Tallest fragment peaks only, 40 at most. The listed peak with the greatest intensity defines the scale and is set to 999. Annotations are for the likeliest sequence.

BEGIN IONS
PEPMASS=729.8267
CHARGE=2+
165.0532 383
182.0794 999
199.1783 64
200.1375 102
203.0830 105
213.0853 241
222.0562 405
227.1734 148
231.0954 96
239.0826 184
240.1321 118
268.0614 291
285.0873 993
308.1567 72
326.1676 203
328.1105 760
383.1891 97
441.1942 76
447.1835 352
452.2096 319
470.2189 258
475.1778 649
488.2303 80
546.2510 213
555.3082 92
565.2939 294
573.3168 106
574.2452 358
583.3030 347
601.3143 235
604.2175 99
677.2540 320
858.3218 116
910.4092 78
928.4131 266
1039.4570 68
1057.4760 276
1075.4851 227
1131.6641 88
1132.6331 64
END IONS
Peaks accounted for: y1 +Y (182.0794), y2 +C (285.0873), y7 (858.3218), b2 +ET (231.0954), b5 +LGS (488.2303), b6 +L (601.3143), b9 +PDD (928.4131), b10 +F (1075.4851), b2-H2O (213.0853), b3-H2O (326.1676), b4-H2O (383.1891), b5-H2O (470.2189), b6-H2O (583.3030), b9-H2O (910.4092), b10-H2O (1057.4760), a6 (573.3168), int. VC (203.0830), int. PDD (328.1105), int. LPDD (441.1942), int. PDDF (475.1778), int. PDDFV (574.2452), int. PDDFVC (677.2540)
Likeliest peptide: ETLGSLPDDFVCY - very strong, 99%
Modified residues: none | Precursor mass error: +0.3 ppm | Intensity explained: 67% | From protein: Serine/threonine-protein kinase/endoribonuclease IRE1 (ERN1, O75460) | Protein positions: 920-932 | Measured neutral mass: 1457.639 Da | Termini: one end was not made by the enzyme | Residues whose order the peaks leave open: E1-T2, L3-S5, P7-D9

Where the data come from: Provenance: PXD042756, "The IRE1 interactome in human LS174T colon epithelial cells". The sample was obtained from Homo sapiens. Sample conditions: strain: LS174T; material: colon epithelial cell line. Proteolysis: trypsin. For these measurements the instrument was Q Exactive. Processing: isotope clusters collapsed and converted to charge 1; other peaks left as measured.